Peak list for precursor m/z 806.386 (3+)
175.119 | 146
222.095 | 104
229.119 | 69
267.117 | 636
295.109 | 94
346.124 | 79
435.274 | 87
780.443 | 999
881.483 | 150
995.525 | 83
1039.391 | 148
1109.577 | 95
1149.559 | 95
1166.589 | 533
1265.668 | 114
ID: MYSEEGNLDIVGNNTPTFFLR (prob. 99%)
Chemical formula: C107H161N27O35S | Calculated monoisotopic mass: 2416.1369 Da | Intensity explained: 97% | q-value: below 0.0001 | Order not fixed by the main ion series: M1-Y2, S3-D9, P16-F18, F19-L20
Annotated peaks: 780.443 = y6+, 267.117 = a2+, 1166.589 = y10+, 881.483 = y7+, 1039.391 = b9+, 175.119 = y1+, 1265.668 = y11+, 1149.559 = y10-NH3+, 1109.577 = y9+, 295.109 = b2+, 435.274 = y3+, 995.525 = y8+, 346.124 = int(SEE), 229.119 = int(LD)

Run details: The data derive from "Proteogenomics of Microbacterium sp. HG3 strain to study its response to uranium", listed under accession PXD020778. The sample derives from Microbacterium sp. Protein cleavage by trypsin. MS/MS acquired on Q Exactive HF.